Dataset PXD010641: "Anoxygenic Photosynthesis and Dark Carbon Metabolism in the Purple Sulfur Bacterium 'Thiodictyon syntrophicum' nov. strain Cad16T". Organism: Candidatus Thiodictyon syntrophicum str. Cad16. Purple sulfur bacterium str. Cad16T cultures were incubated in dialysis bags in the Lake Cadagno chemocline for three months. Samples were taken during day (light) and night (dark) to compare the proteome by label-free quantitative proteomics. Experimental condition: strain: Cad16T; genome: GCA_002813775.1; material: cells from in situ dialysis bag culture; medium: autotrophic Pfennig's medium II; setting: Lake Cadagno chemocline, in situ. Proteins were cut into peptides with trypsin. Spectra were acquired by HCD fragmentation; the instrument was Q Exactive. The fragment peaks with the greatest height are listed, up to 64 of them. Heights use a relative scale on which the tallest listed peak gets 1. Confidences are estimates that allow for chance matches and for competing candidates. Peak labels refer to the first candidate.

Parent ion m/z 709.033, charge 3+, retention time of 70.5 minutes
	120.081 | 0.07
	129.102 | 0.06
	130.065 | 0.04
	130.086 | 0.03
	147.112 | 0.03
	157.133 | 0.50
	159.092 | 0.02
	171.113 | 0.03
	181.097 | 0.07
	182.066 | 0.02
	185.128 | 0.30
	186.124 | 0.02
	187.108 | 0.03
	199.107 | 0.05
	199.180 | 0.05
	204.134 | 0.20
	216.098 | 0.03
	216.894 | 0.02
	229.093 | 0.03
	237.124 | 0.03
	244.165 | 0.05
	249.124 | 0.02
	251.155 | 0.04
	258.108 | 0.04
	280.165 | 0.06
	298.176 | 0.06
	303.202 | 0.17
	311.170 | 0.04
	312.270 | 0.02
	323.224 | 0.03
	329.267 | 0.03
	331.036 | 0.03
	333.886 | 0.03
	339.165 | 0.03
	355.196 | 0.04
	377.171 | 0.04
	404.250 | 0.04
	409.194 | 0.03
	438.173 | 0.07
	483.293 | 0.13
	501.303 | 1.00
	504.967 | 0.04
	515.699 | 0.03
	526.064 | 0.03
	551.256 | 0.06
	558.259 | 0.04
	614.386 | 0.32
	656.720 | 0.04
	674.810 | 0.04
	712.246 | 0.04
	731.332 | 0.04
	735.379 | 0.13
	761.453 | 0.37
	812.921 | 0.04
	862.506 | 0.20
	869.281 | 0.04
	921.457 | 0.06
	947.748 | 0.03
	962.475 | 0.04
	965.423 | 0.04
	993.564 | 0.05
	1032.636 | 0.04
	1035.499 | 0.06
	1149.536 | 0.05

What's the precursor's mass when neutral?
The m/z less the proton mass (1.00728), all multiplied by 3, is 2124.077 Da.

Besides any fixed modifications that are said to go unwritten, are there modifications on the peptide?
No.

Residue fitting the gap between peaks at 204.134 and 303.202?
Gap of 99.068 observed, consistent with residue mass 99.068 for valine (V).

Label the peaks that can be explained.
501.303 -> y5 | 157.133 -> a2 | 761.453 -> y7 | 614.386 -> y6 | 185.128 -> b2 | 862.506 -> y8 | 204.134 -> y2 | 303.202 -> y3 | 735.379 -> b7 | 483.293 -> y5-H2O | 181.097 -> internal PT-H2O | 120.081 -> immonium F | 438.173 -> internal NDHA | 298.176 -> internal PTV | 1035.499 -> b9 | 129.102 -> y1-H2O | 921.457 -> b8 | 280.165 -> internal PTV-H2O | 199.107 -> internal PT | 1149.536 -> b10 | 355.196 -> internal PTVG | 404.250 -> y4 | 962.475 -> y17-NH3^2 | 251.155 -> y5^2 | 216.098 -> internal NT | 147.112 -> y1 | 229.093 -> internal NN | 130.086 -> y1-NH3 | 171.113 -> internal PT-CO | 187.108 -> y2-NH3 | 249.124 -> internal TF | 186.124 -> y2-H2O | 159.092 -> immonium W

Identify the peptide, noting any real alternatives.
ALINDHAWNNNTFLPTVGK (prob. 99%)

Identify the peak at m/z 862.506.
m/z 862.506 is due to y8, that is, the last 8 residues (TFLPTVGK), charge 1+.

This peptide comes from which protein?
Malate dehydrogenase (mdh, A0A2K8U6U5), residues 211 to 229.

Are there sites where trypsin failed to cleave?
Missed sites: 0.